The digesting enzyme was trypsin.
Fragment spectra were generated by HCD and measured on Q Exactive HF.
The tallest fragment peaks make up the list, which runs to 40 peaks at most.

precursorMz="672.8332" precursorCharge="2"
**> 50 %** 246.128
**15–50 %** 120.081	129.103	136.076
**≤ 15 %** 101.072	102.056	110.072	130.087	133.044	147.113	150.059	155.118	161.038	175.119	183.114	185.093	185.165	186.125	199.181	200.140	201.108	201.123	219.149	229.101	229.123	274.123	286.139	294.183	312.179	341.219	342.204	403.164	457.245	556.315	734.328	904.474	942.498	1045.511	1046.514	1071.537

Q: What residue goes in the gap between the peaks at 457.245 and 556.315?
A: It works out to 99.070, which fits valine (V) (residue mass 99.068).

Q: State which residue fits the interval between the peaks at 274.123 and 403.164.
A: Gap of 129.041 observed, consistent with residue mass 129.043 for glutamate (E).

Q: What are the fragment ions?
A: {"y(1)": 147.113, "y(2)": 294.183, "y(3)": 457.245, "y(4)": 556.315, "y(8)": 942.498, "y(9)": 1071.537, "b(2)": 274.123, "b(3)": 403.164, "y(1)-H2O": 129.103, "y(1)-NH3": 130.087, "a(1)": 133.044, "a(2)": 246.128, "internal-GEV": 286.139, "imm E": 102.056, "imm F": 120.081, "imm Y": 136.076}

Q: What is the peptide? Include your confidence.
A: C[Carbamidomethyl]IETGEVVYFK
P(correct): 0.99

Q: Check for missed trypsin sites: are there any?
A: Missed sites: 0.